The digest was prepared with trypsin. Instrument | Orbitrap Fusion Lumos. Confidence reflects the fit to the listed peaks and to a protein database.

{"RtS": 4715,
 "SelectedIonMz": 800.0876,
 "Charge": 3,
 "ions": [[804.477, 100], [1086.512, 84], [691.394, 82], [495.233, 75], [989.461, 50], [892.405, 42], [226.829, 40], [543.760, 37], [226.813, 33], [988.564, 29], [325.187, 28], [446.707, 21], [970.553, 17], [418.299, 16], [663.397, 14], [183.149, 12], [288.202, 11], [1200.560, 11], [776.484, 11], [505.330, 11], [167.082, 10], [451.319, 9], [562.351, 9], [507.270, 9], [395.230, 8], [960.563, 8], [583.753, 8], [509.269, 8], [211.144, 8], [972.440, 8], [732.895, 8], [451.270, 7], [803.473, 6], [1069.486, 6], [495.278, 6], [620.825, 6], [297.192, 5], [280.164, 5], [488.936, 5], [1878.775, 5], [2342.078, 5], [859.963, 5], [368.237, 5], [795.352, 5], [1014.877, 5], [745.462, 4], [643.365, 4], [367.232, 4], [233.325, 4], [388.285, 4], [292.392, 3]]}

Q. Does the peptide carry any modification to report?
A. Yes, namely a TMTpro tag on the N-terminus and carbamidomethylation on C15.

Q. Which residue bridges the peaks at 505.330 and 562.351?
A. gap=57.021; residue=glycine (G); residue mass=57.021

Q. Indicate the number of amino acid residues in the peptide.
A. Length: 20 residues.

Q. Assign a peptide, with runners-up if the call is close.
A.
1. (tmtpro)-LSGELPSPLNPPPGC(cam)AFNAR	confident, 99%

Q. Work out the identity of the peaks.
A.
183.149 LP-CO internal
211.144 LP internal
325.187 PLN internal
395.230 LPSP internal
418.299 b1
446.707 y8²⁺
495.233 y9²⁺
505.330 b2
507.270 y4
509.269 PSPLN internal
543.760 y10²⁺
562.351 b3
663.397 a4
691.394 b4
776.484 a5
795.352 y7
804.477 b5
892.405 y8
960.563 a7
970.553 b7-H2O
972.440 y9-NH3
988.564 b7
989.461 y9
1069.486 y10-NH3
1086.512 y10
1200.560 y11